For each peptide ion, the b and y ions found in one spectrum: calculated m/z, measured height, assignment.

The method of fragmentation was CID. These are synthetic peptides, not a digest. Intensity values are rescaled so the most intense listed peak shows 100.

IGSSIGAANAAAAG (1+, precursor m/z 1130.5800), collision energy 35
545.268,"3" (y7)
586.320,"2" (b7)
616.305,"2" (y8)
657.357,"7" (b8)
673.326,"12" (y9)
771.400,"9" (b9)
786.410,"6" (y10)
842.437,"24" (b10)
873.442,"4" (y11)
913.474,"38" (b11)
960.474,"4" (y12)
984.511,"62" (b12)
1017.496,"1" (y13)
1055.548,"100" (b13)

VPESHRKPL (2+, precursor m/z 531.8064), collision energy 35
197.128,"2" (b2)
229.155,"11" (y2)
326.171,"4" (b3)
357.250,"2" (y3)
369.224,"7" (y6++)
413.203,"1" (b4)
417.733,"4" (b7++)
433.746,"8" (y7++)
466.259,"3" (b8++)
482.272,"100" (y8++)
513.351,"6" (y4)
550.262,"2" (b5)
650.410,"5" (y5)
706.363,"2" (b6)
737.442,"11" (y6)
834.458,"16" (b7)
866.484,"7" (y7)

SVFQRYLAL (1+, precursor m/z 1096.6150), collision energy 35
334.176,"3" (b3)
462.235,"5" (b4)
479.286,"3" (y4)
618.336,"83" (b5)
635.388,"13" (y5)
763.446,"11" (y6)
781.399,"28" (b6)
894.483,"28" (b7)
910.515,"11" (y7)
965.520,"100" (b8)
1009.583,"3" (y8)

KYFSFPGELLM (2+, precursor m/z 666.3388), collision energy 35
263.142,"18" (y2)
292.166,"3" (b2)
376.226,"5" (y3)
414.208,"1" (b7++)
439.234,"11" (b3)
478.729,"3" (b8++)
526.266,"22" (b4)
535.271,"50" (b9++)
562.291,"3" (y5)
591.813,"100" (b10++)
659.343,"60" (y6)
673.334,"62" (b5)
770.387,"4" (b6)
806.412,"11" (y7)
827.409,"1" (b7)
893.444,"10" (y8)
956.451,"24" (b8)
1040.512,"3" (y9)
1069.535,"61" (b9)
1182.619,"35" (b10)

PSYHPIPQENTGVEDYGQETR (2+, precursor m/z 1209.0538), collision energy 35
485.214,"8" (b4)
582.267,"3" (b5)
590.289,"3" (y5)
695.351,"23" (b6)
753.353,"49" (y6)
861.882,"10" (y15++)
868.380,"6" (y7)
918.424,"3" (y16++)
966.950,"2" (y17++)
997.422,"7" (y8)
1035.480,"16" (y18++)
1049.505,"6" (b9)
1117.011,"9" (y19++)
1121.998,"1" (b20++)
1153.512,"6" (y10)
1160.527,"3" (y20++)
1163.548,"3" (b10)
1254.560,"4" (y11)
1264.596,"3" (b11)
1368.603,"9" (y12)
1420.686,"4" (b13)
1497.645,"5" (y13)
1549.728,"5" (b14)
1625.704,"2" (y14)
1664.755,"37" (b15)
1722.757,"100" (y15)
1827.818,"3" (b16)
1835.841,"4" (y16)
1932.893,"52" (y17)

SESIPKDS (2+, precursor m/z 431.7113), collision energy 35
217.082,"51" (b2)
221.077,"1" (y2)
304.114,"9" (b3)
349.172,"1" (y3)
379.190,"3" (b7++)
388.195,"3" (y7++)
417.198,"24" (b4)
446.225,"75" (y4)
559.309,"9" (y5)
646.341,"100" (y6)
757.373,"4" (b7)

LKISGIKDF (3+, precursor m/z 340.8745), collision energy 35
166.086,"12" (y1)
221.655,"3" (b4++)
242.186,"8" (b2)
250.166,"3" (b5++)
261.650,"9" (y4++)
281.113,"2" (y2)
290.160,"5" (y5++)
306.708,"4" (b6++)
333.676,"4" (y6++)
355.270,"2" (b3)
370.755,"1" (b7++)
390.219,"13" (y7++)
409.208,"36" (y3)
428.269,"28" (b8++)
442.302,"3" (b4)
454.266,"100" (y8++)
499.324,"9" (b5)
522.292,"5" (y4)
579.314,"9" (y5)
612.408,"2" (b6)
666.346,"3" (y6)

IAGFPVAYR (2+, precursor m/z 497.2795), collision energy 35
185.128,"9" (b2)
242.150,"5" (b3)
303.174,"3" (y5++)
338.182,"1" (y2)
376.708,"1" (y6++)
389.218,"27" (b4)
409.219,"2" (y3)
508.288,"1" (y4)
605.341,"100" (y5)
752.409,"3" (y6)
809.430,"36" (y7)
880.468,"5" (y8)

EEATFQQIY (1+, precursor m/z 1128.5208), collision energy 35
423.224,"3" (y3)
431.177,"3" (b4)
551.282,"10" (y4)
578.246,"4" (b5)
698.351,"6" (y5)
706.304,"14" (b6)
799.398,"16" (y6)
834.363,"35" (b7)
870.436,"8" (y7)
947.447,"100" (b8)

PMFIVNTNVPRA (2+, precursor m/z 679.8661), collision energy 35
229.101,"17" (b2)
246.156,"2" (y2)
343.209,"67" (y3)
376.169,"42" (b3)
435.743,"1" (y8++)
442.277,"17" (y4)
489.253,"34" (b4)
492.285,"1" (y9++)
556.320,"28" (y5)
565.819,"6" (y10++)
588.321,"33" (b5)
631.340,"5" (y11++)
635.342,"17" (b11++)
657.368,"29" (y6)
702.364,"9" (b6)
771.411,"93" (y7)
803.412,"5" (b7)
870.479,"100" (y8)
917.455,"7" (b8)
983.563,"38" (y9)
1016.523,"45" (b9)
1113.576,"6" (b10)
1130.632,"52" (y10)
1261.672,"3" (y11)